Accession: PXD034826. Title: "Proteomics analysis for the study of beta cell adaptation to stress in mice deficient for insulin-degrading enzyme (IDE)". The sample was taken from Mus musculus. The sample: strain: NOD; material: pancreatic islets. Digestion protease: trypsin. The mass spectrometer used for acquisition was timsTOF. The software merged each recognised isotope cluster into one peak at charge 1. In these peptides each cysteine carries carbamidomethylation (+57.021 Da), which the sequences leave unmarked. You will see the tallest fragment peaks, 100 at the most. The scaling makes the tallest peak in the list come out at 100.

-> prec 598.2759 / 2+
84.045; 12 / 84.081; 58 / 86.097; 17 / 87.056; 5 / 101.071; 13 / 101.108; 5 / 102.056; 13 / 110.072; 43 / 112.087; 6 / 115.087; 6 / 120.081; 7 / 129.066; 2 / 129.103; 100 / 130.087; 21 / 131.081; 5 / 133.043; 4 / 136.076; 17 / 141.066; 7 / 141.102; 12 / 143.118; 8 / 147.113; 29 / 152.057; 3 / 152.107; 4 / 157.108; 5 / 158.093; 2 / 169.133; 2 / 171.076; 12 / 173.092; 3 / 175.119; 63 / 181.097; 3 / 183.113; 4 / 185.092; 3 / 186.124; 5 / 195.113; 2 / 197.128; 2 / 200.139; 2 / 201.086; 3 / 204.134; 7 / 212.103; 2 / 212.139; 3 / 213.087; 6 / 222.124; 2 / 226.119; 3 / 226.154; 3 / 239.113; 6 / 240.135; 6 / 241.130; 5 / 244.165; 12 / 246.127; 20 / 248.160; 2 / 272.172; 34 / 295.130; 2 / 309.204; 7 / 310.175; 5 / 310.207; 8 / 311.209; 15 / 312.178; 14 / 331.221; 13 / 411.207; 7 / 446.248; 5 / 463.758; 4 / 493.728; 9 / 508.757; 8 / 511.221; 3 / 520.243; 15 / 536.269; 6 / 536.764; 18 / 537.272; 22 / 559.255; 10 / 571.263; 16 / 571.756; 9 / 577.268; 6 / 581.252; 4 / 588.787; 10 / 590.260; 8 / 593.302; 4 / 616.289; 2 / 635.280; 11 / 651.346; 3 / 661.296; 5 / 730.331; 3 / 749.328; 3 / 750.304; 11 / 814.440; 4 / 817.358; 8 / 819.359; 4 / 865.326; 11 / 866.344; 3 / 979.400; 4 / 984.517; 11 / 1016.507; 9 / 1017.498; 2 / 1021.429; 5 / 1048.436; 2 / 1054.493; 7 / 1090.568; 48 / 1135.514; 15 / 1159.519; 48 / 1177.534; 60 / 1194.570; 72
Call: TRFDDDDRR [high]
Modifications: none
Chemical formula: C47H74N18O19
Calculated monoisotopic mass: 1194.5378 Da
Mass error: -0.4 ppm
Bond coverage: 5 of 8
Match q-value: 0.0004
Source protein: Lupus La protein homolog (Ssb, P32067)
Protein positions: 377-385
Organism: Mus musculus
Measured neutral mass: 1194.537 Da
Stretches of unproven order: T1-D4
Annotated peaks:
112.087: imm. R-NH3
120.081: imm. F
157.108: y1-H2O
158.093: y1-NH3
175.119: y1
241.130: b2-NH3
331.221: y2
446.248: y3
511.221: b8 2+
520.243: b4
635.280: b5
750.304: b6
865.326: b7
1021.429: b8